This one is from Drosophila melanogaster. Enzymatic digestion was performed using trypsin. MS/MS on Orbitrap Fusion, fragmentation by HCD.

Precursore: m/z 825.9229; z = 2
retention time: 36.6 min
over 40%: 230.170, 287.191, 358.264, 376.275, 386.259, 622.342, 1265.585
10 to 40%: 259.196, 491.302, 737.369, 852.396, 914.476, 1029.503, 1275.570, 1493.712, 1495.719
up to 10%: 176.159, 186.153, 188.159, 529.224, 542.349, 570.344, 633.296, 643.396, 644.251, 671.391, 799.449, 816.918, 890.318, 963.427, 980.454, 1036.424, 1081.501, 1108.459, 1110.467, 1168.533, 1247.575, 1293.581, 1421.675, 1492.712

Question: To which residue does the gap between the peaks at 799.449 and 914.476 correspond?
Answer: Spacing 115.027 -> aspartate (D), residue mass 115.027.

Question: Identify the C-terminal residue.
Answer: K, that is, lysine.

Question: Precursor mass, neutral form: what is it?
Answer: 1649.831 Da, where the mass equals 2 times (m/z − 1.00728).

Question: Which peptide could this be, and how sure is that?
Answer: (tmt)-GVPSTQDDMDK(tmt)
Reliability: confident, 99%

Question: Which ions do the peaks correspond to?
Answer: y1 = 376.275, y2 = 491.302, y3 = 622.342, y4 = 737.369, y5 = 852.396, y6 = 980.454, y7 = 1081.501, y8 = 1168.533, y9 = 1265.585, y9++ = 633.296, b1 = 287.191, b2 = 386.259, b4 = 570.344, b5 = 671.391, b6 = 799.449, b7 = 914.476, b8 = 1029.503, b10 = 1275.570, y6-NH3 = 963.427, y9-H2O = 1247.575, a1 = 259.196, a2 = 358.264, a4 = 542.349, a5 = 643.396, precursor-H2O++ = 816.918, internal PSTQD = 529.224, internal PSTQDD = 644.251, intact tag = 230.170

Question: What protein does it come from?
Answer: LD30155p (lost, Q9VN21), residues 431 to 441.